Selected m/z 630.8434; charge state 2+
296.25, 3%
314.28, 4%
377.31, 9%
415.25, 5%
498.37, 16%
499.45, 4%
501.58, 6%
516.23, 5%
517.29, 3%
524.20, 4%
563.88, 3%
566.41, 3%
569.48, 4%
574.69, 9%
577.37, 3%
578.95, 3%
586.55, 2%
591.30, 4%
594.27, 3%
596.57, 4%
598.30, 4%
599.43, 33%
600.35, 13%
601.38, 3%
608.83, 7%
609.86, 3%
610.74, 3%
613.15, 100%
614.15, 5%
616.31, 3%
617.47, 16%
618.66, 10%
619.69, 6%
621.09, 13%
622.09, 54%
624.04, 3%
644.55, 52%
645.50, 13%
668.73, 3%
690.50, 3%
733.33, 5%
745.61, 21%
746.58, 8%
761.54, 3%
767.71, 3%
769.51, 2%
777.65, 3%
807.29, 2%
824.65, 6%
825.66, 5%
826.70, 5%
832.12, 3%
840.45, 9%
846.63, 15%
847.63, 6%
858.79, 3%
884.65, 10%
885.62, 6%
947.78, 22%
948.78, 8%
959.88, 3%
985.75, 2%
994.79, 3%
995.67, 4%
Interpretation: [Acetyl]-ATVTTTPAVTTR (99%)
Modifications: acetylation on the N-terminus; Formula: C53H93N15O20; Precursor error: +0.1 ppm; Intensity explained: 54%; Backbone bonds with an ion: 7 of 11; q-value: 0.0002; Observed mass: 1259.672 Da; Order not fixed by the main ion series: T2-V3, P7-V9, T11-R12
Marked peaks: 377.31 [y3 +TTR]; 644.55 [y6 +PAV]; 745.61 [y7 +T]; 846.63 [y8 +T]; 947.78 [y9 +T]; 574.69 [y11 2+ +TV]; 314.28 [b3 +[Acetyl]-ATV]; 617.47 [b6 +TTT]; 884.65 [b9 +PAV]; 985.75 [b10 +T]; 296.25 [b3-H2O]; 498.37 [b5-H2O]; 599.43 [b6-H2O]; 622.09 [precursor-H2O 2+]; 499.45 [b5-H2O 13C]; 600.35 [b6-H2O 13C]; 645.50 [y6 13C]; 746.58 [y7 13C]; 847.63 [y8 13C]; 885.62 [b9 13C]; 948.78 [y9 13C]

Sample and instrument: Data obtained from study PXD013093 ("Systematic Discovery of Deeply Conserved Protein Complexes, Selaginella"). Source organism: Selaginella moellendorffii. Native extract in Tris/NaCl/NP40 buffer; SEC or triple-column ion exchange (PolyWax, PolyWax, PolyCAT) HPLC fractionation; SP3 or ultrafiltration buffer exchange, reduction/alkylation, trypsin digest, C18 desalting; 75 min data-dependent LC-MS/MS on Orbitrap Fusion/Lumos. The proteins underwent trypsin digestion. The measurements were made on Orbitrap Fusion Lumos. The fragment scans are low resolution (about ±0.5 m/z).